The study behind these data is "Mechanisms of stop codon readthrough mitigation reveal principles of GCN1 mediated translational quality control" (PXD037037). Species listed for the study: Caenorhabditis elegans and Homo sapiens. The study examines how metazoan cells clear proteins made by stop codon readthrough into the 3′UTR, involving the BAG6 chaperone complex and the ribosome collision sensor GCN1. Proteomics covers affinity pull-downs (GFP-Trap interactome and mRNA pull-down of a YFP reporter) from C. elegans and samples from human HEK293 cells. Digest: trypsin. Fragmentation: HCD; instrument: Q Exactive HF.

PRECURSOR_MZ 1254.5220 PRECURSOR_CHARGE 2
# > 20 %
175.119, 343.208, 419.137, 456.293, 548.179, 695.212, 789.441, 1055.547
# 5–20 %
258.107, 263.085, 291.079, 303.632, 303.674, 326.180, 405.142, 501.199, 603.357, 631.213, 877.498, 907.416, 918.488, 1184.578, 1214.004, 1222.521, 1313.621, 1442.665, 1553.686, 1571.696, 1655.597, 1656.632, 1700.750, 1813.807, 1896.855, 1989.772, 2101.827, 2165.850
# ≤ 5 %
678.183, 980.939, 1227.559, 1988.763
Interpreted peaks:
175.119  y1
343.208  y3
456.293  y4
603.357  y5
789.441  y6
918.488  y7
1055.547  y8
1184.578  y9
1313.621  y10
1442.665  y11
1571.696  y12
1700.750  y13
1813.807  y14
907.416  y14++
980.939  y15++
291.079  b2
419.137  b3
548.179  b4
695.212  b5
2165.850  b16
326.180  y3-NH3
1553.686  y12-H2O
631.213  b5-CH4SO
678.183  b5-NH3
1988.763  b15-CH4SO
263.085  a2
1222.521  p-CH4SO++
258.107  internal-QE
405.142  internal-QEM[Oxidation]
1989.772  b15-CH4SO isotope
Candidate sequences:
- C[Pyro-carbamidomethyl]FQEM[Oxidation]LEEEEEHEWFIPAR [0.75]
Neutral mass: 2507.029 Da